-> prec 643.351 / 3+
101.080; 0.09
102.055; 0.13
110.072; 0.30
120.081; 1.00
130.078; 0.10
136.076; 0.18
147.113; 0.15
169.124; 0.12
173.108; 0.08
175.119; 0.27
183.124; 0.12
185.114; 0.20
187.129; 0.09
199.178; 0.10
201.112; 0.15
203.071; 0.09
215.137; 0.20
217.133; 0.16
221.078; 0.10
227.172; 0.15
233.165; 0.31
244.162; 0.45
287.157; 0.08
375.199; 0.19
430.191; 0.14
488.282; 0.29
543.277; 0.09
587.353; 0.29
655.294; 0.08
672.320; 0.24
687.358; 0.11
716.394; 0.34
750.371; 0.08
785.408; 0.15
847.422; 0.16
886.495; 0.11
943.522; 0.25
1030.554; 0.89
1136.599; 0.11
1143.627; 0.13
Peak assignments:
102.055 → imm. E
175.119 → y1
215.137 → a2
375.199 → y3
430.191 → internal-LSDN
488.282 → y4
587.353 → y5
655.294 → b6-NH3
672.320 → b6
716.394 → y6
785.408 → b7
886.495 → y8
943.522 → y9
1030.554 → y10
1143.627 → y11
Putative IDs: {"LELSDNIISGGLEVLAER": "confident"}
PTMs: none
Elemental formula: C83H142N22O30
Theoretical neutral mass: 1927.0262 Da
Bond coverage: 10 of 17
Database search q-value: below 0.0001

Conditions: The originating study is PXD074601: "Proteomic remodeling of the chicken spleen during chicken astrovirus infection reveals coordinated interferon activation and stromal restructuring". The sample under study is from Gallus gallus. Sample details: strain: specific-pathogen-free White Leghorn; material: spleen; time: 4 days post-infection. The digestion used trypsin. MS used: Q Exactive.